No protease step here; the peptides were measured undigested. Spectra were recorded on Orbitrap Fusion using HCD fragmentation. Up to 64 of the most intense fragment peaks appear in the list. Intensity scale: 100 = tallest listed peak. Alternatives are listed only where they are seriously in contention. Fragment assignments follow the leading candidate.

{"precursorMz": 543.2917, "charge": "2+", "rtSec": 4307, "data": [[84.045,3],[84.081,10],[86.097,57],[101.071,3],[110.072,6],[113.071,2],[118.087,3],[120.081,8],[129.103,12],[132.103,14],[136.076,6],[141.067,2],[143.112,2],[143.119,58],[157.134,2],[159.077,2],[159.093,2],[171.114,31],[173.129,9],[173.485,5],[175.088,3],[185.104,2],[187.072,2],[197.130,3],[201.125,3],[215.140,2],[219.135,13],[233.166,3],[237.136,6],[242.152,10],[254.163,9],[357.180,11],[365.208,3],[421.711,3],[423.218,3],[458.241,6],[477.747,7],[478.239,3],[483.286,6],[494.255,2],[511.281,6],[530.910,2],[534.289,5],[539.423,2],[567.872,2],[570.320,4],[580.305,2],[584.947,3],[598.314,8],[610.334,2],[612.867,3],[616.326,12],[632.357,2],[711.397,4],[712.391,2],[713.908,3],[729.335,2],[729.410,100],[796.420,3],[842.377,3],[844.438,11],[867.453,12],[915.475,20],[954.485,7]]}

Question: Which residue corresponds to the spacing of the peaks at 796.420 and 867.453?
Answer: The step is 71.033; alanine (A) has residue mass 71.037 and matches it.

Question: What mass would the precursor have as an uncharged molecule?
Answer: From (m/z − 1.00728) × 2 we get 1084.569 Da.

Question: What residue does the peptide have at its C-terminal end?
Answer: L/I, that is, leucine or isoleucine.

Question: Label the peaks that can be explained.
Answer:
86.097 L/I immonium
132.103 y1
141.067 int AS-H2O
143.119 a2
159.077 int AS
159.093 W immonium
171.114 b2
187.072 int AD
201.125 y2-H2O
219.135 y2
242.152 b3
254.163 int PR
357.180 b4
365.208 y6^2
458.241 y8^2
477.747 b9^2
511.281 int PRWA
534.289 precursor-H2O^2
598.314 int PRWAS
610.334 b6
632.357 y5
711.397 y6-H2O
729.410 y6
796.420 b7
844.438 y7
867.453 b8
915.475 y8
954.485 b9

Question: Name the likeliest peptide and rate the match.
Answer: GLADPRWASI [firm]

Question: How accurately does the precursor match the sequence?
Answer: Error +2.1 ppm vs. calculated m/z 543.2905.

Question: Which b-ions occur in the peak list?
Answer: b2, b3, b4, b6, b7, b8 and b9.

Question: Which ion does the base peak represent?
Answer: m/z 729.410 is due to y6, that is, the last 6 residues (PRWASI), charge 1+.

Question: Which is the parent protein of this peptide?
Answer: Arf-GAP with coiled-coil, ANK repeat and PH domain-containing protein 2 (ACAP2, Q15057), residues 418 to 427.